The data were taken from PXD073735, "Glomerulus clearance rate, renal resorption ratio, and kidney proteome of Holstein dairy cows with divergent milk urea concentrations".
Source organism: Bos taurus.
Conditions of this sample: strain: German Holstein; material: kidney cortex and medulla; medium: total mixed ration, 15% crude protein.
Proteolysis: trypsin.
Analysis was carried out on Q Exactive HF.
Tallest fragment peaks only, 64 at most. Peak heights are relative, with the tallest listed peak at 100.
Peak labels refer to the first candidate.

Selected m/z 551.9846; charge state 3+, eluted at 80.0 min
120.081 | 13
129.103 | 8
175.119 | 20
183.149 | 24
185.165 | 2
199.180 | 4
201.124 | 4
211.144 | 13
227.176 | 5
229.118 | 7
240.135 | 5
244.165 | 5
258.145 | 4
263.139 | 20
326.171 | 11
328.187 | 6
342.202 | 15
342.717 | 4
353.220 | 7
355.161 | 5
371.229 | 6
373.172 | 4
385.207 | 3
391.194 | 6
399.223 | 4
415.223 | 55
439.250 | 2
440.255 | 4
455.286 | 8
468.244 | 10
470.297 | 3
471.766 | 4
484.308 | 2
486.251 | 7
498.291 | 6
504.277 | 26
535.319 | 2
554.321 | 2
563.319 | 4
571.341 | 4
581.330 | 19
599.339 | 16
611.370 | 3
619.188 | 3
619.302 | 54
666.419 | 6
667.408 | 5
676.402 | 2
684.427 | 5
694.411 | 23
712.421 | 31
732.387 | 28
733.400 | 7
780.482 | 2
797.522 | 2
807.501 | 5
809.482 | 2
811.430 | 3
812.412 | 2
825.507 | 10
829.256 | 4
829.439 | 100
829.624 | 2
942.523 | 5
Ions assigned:
175.119  y1 +R
391.194  y3 +TD
504.277  y4 +L
619.302  y5 +D
732.387  y6 +L
829.439  y7 +P
415.223  y7^2
942.523  y8 +L
471.766  y8^2
258.145  b2 +EK
373.172  b3 +D
486.251  b4 +I
599.339  b5 +L
712.421  b6 +I
825.507  b7 +L
811.430  y7-H2O
812.412  y7-NH3
240.135  b2-H2O
355.161  b3-H2O
468.244  b4-H2O
581.330  b5-H2O
694.411  b6-H2O
807.501  b7-H2O
571.341  a5
684.427  a6
183.149  LP-CO internal
199.180  IL-CO internal
201.124  DI-CO internal
211.144  LP internal
227.176  IL internal
229.118  DI internal
326.171  PLD internal
342.202  DIL internal
455.286  DILI internal
470.297  KDIL internal
Top hit: EKDILILPLDLTDR [99%]
Chemical formula: C74H128N18O24
Precursor error: -1.8 ppm
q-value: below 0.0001
Source protein: Dehydrogenase/reductase 7 (DHRS7, A0AAA9SJP4)
Protein positions: 102-115
Stretches of unproven order: E1-K2, T12-D13